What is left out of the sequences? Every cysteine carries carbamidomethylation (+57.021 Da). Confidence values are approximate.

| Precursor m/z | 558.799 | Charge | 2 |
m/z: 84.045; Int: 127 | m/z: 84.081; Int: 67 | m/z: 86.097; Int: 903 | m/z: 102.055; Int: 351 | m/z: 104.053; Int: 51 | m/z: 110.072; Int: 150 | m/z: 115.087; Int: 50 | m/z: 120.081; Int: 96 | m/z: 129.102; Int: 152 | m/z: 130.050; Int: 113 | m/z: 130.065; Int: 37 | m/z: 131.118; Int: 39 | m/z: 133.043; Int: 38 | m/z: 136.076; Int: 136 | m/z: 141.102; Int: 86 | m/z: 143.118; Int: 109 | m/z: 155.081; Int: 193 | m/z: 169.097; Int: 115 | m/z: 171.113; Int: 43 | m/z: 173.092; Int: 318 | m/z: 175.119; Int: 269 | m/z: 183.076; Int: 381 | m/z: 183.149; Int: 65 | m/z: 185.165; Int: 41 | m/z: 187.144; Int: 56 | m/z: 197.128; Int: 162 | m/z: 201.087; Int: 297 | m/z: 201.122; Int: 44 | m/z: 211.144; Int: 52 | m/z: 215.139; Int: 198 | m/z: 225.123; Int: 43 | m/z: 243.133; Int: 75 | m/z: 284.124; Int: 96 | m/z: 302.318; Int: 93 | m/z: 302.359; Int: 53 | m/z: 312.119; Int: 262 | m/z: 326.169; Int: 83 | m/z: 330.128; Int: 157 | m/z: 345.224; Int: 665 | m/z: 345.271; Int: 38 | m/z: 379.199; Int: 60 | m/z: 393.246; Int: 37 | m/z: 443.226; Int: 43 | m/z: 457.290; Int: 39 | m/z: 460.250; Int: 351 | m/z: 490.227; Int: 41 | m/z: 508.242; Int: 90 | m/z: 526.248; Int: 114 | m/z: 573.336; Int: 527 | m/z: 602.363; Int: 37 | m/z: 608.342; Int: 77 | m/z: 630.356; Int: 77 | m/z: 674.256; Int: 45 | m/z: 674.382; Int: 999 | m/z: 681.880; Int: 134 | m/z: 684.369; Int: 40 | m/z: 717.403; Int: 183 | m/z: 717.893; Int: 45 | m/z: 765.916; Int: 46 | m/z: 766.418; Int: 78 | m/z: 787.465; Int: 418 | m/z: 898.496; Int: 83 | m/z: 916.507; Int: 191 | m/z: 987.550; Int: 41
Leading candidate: EAELTLDGIR
Certainty: confident
Modified residues: none | Explained intensity: 71% | Cleavages seen: 8 of 9 | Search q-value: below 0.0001 | Precursor neutral mass: 1115.583 Da
Peak labels: y1 at 175.119, y3 at 345.224, y4 at 460.250, y5 at 573.336, y6 at 674.382, y7 at 787.465, y8 at 916.507, y9 at 987.550, b2 at 201.087, b3 at 330.128, y4-NH3 at 443.226, y8-H2O at 898.496, b2-H2O at 183.076, b3-H2O at 312.119, b5-H2O at 526.248, a1 at 102.055, a2 at 173.092, int GI-CO at 143.118, int GI at 171.113, int LT-CO at 187.144, int LT-H2O at 197.128, int LT at 215.139, int EL-H2O at 225.123, int EL at 243.133, imm E-H2O at 84.045, imm L/I at 86.097

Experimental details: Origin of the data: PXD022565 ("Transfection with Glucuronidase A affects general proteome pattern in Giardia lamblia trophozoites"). The biological source of the sample is Giardia duodenalis assemblage B. Recorded for this sample: strain: WBC6; material: trophozoites; genotype: wild type (untransfected); medium: modified TYI-S-33. The peptides result from digestion with trypsin. Fragmentation: HCD; instrument: Q Exactive HF.